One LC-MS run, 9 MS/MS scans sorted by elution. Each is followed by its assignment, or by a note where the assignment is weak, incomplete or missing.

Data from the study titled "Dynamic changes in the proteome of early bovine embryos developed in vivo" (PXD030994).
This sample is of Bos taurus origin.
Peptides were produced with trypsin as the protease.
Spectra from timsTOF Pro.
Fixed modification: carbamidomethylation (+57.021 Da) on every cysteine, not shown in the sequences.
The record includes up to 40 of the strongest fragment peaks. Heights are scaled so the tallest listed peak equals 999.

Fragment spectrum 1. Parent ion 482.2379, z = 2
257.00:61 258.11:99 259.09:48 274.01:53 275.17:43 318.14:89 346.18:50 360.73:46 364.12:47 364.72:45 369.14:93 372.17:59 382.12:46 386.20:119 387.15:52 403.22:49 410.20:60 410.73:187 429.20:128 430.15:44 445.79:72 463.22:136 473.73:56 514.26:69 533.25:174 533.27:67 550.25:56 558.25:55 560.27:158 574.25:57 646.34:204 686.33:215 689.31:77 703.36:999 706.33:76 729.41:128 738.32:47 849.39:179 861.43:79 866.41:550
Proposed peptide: PYGLEEQK [confident]
Organism: Bos taurus
Precursor neutral mass: 962.461 Da
Order not fixed by the main ion series: Q7-K8
Marked peaks: 258.11 int EQ, 259.09 int EE, 275.17 y2, 318.14 b3, 369.14 int EEQ-18, 372.17 int LEE, 386.20 y3-18, 387.15 int EEQ, 429.20 int GLEE, 473.73 precursor-17^2, 533.25 y4, 560.27 b5, 646.34 y5, 686.33 y6-17, 689.31 b6, 703.36 y6, 849.39 y7-17, 866.41 y7

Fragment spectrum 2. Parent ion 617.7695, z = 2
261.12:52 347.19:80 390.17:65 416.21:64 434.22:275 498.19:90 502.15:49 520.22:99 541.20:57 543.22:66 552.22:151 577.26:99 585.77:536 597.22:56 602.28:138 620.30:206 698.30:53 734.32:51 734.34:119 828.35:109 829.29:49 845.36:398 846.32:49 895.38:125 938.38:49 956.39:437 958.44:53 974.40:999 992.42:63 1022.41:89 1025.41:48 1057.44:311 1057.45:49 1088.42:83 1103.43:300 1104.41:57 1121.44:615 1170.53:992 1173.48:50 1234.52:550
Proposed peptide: unassigned
Precursor neutral mass: 1233.524 Da

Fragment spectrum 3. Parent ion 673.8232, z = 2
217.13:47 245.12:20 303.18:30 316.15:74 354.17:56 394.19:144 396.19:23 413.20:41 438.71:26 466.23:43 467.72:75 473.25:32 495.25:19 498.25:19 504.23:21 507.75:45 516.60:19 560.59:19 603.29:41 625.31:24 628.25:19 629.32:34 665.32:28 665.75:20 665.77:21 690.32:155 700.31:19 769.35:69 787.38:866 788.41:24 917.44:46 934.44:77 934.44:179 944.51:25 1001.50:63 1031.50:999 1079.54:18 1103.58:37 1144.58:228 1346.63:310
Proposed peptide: SDLPFPSHYQR [confident]
Organism: Bos taurus
Precursor neutral mass: 1345.632 Da
Order not fixed by the main ion series: S1-D2, Q10-R11
Marked peaks: 217.13 int PF-28, 245.12 int PF, 303.18 y2, 316.15 b3, 394.19 y6^2, 413.20 b4, 466.23 y3, 467.72 y7^2, 507.75 y8-17^2, 603.29 y4, 665.32 precursor-17^2, 690.32 y5, 787.38 y6, 934.44 y7, 1031.50 y8, 1144.58 y9, 1346.63 precursor

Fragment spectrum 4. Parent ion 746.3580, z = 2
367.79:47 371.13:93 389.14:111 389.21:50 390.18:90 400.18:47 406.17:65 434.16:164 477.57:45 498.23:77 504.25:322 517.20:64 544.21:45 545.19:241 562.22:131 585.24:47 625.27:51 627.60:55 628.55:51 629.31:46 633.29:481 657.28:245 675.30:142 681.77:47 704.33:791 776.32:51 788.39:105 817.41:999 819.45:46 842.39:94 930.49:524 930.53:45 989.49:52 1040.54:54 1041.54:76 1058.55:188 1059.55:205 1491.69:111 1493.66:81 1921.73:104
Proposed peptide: GN(deam)NFQILAESQNR [likely] / GNN(deam)FQILAESQNR [unlikely]
These differ only in where the modification sits.
Organism: Bos taurus
Precursor neutral mass: 1490.701 Da
Marked peaks under the best match: 389.21 int FQI, 434.16 b4, 504.25 y4, 544.21 b5-18, 545.19 b5-17, 562.22 b5, 633.29 y5, 675.30 b6, 704.33 y6, 788.39 b7, 817.41 y7, 842.39 b8-17, 930.49 y8, 1040.54 y9-18, 1041.54 y9-17, 1058.55 y9, 1059.55 y9 13C

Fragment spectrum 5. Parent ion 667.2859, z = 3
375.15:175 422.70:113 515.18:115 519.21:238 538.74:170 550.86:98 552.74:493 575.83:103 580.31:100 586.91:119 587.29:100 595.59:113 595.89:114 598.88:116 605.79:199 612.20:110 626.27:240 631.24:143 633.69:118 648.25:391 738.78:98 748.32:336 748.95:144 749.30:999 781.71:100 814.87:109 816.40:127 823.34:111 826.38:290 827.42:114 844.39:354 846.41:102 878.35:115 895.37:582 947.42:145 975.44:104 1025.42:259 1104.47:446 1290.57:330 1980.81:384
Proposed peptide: TPYHFPTMEFTEN(deam)NDR [possible] / TPYHFPTMEFTENN(deam)DR [possible]
These differ only in where the modification sits.
Organism: Bos taurus
Precursor neutral mass: 1998.836 Da
Marked peaks under the best match: 375.15 y6^2, 422.70 b7^2, 519.21 y4, 552.74 b9^2, 626.27 b10^2, 648.25 y5, 749.30 y6, 816.40 a7, 826.38 b7-18, 844.39 b7, 878.35 y7-18, 975.44 b8, 1025.42 y8, 1104.47 b9

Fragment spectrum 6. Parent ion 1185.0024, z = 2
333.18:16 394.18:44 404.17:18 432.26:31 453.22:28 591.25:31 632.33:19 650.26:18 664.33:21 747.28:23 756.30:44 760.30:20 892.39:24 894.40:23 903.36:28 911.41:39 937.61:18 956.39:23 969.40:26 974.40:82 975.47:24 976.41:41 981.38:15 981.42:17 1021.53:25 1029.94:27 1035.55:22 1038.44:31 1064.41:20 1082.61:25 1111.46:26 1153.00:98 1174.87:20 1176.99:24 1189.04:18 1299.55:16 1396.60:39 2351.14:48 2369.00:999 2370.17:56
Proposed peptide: FM(diox)VQSMFAPTDTSDM(ox)EAVWK [unlikely] / FMVQSM(diox)FAPTDTSDM(ox)EAVWK [unlikely]
These differ only in where the modification sits.
Precursor neutral mass: 2367.990 Da
Marked peaks under the best match: 333.18 y2, 432.26 y3, 632.33 y5, 756.30 b6, 894.40 y7, 903.36 b7, 956.39 b8-18, 974.40 b8, 981.42 y8, 1029.94 y18^2, 1111.46 y19^2, 1153.00 precursor-64^2, 2369.00 precursor

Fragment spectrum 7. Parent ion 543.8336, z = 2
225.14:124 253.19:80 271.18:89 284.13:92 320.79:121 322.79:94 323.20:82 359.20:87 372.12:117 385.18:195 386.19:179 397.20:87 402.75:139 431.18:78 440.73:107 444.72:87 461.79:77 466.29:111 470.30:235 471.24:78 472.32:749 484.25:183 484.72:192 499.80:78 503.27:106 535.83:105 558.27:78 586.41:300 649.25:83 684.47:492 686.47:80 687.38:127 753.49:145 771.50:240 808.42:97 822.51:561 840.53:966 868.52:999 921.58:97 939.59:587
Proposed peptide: FVS(-h2o)SVIALLR [possible] / FVSS(-h2o)VIALLR [possible]
These differ only in where the modification sits.
Precursor neutral mass: 1085.653 Da
Marked peaks under the best match: 271.18 y2-17, 385.18 b4-18, 461.79 y9-17^2, 470.30 y9^2, 472.32 y4, 484.25 b5-18, 684.47 y6, 753.49 y7-18, 771.50 y7, 822.51 y8-18, 840.53 y8, 921.58 y9-18, 939.59 y9

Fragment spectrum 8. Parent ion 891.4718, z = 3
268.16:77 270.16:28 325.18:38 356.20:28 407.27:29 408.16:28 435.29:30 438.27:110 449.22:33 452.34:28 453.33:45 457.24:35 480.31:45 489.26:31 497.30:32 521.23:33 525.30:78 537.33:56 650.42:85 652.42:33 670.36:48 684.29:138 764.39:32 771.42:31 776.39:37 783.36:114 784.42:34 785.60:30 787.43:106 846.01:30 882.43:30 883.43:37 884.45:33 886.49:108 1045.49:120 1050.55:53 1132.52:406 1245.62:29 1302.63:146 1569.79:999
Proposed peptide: GITPNFMKVLPAVGISYVVYENMK as its M+2 isotope [probable]
Organism: Bos taurus
Precursor neutral mass: 2671.394 Da (M+2 peak)
Order not fixed by the main ion series: G1-L10, P11-V13, E21-K24
Marked peaks: 268.16 int PAV, 325.18 int PAVG, 438.27 int PAVGI, 521.23 y4, 525.30 int PAVGIS, 684.29 y5, 776.39 y14-18^2, 783.36 y6, 882.43 y7, 883.43 y7 13C, 1045.49 y8, 1132.52 y9, 1245.62 y10, 1302.63 y11, 1569.79 y14

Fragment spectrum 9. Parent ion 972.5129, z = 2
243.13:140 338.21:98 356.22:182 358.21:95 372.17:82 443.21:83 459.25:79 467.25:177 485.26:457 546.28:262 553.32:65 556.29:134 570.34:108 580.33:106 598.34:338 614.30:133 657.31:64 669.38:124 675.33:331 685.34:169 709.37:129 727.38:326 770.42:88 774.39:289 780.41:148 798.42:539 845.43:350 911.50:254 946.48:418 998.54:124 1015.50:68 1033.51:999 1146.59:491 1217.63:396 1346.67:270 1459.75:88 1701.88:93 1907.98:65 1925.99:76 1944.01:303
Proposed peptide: ELLELEALSTAVESTGT(-h2o)AK [likely] / ELLELEALSTAVEST(-h2o)GTAK [unlikely]
These differ only in where the modification sits.
Organism: Bos taurus
Precursor neutral mass: 1943.011 Da
Marked peaks under the best match: 243.13 b2, 338.21 b3-18, 356.22 b3, 358.21 y4, 372.17 int ELE, 443.21 int ELEA, 459.25 y5, 467.25 b4-18, 485.26 b4, 546.28 y6, 570.34 a5, 580.33 b5-18, 598.34 b5, 657.31 y7-18, 675.33 y7, 709.37 b6-18, 727.38 b6, 770.42 a7, 774.39 y8, 780.41 b7-18, 798.42 b7, 845.43 y9, 911.50 b8, 946.48 y10, 998.54 b9, 1015.50 y11-18, 1033.51 y11, 1146.59 y12, 1217.63 y13, 1346.67 y14, 1459.75 y15, 1701.88 y17, 1944.01 precursor